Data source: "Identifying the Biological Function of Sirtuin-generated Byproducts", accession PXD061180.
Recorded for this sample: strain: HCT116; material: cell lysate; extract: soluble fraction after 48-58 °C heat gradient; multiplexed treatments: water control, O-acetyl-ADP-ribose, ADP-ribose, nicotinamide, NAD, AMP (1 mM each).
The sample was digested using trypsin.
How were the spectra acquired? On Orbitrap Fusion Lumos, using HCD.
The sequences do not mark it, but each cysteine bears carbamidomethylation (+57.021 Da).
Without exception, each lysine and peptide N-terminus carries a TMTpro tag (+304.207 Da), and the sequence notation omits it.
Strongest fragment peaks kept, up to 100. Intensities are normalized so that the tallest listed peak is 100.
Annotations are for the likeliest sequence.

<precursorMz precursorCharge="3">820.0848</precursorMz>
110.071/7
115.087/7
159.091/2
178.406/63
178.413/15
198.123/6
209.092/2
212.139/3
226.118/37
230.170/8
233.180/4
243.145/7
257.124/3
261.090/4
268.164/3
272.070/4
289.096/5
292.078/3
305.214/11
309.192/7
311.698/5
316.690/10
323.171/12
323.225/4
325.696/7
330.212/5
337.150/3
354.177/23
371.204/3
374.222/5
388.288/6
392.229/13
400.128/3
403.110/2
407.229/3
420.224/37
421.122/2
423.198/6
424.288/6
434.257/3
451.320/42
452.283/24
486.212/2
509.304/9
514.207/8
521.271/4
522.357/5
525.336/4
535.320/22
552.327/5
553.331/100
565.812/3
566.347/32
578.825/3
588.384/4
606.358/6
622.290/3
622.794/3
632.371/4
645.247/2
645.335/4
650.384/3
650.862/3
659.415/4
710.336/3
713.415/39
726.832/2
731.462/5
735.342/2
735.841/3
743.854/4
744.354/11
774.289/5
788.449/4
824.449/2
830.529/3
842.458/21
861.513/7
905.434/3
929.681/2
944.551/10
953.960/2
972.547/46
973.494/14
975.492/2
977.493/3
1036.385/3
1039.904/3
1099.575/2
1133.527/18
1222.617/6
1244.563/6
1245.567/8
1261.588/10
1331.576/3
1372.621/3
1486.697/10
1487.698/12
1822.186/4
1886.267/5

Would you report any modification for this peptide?
No reportable modification.

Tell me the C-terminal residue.
Lysine, symbol K.

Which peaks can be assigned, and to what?
451.32	y1
566.35	y2
713.42	y3
842.46	y4
973.49	y5
1133.53	y6
1261.59	y7
1486.70	y9
743.85	y9^2
452.28	b1
553.33	b2
650.38	b3
972.55	b6
824.45	y4-H2O
1244.56	y7-NH3
622.29	y7-H2O^2
1372.62	y8-NH3
735.34	y9-NH3^2
535.32	b2-H2O
632.37	b3-H2O
424.29	a1
525.34	a2
944.55	a6
198.12	int PQ-CO
226.12	int PQ
257.12	int QQ
261.09	int ME
289.10	int QC
292.08	int CM
323.17	int PPQ
354.18	int QPQ
403.11	int CME-H2O
420.22	int PPPQ
421.12	int CME
514.21	int PQQC
645.25	int PQQCM
645.34	int PPPQPQ
774.29	int PQQCME
305.21	cleaved tag
622.79	y7-H2O^2 iso1
735.84	y9-NH3^2 iso1
1245.57	y7-NH3 iso1
1487.70	y9 iso1

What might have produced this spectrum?
1. FTPPPQPQQCMEFDK, probability 0.99

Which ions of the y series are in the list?
y1, y2, y3, y4, y5, y6, y7 and y9.

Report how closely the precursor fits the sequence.
The error is +0.3 ppm relative to the theoretical m/z of 820.0845.

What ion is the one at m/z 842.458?
The peak at m/z 842.458 belongs to y4, i.e. the last 4 residues (EFDK), charge 1+.

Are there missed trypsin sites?
No site was missed.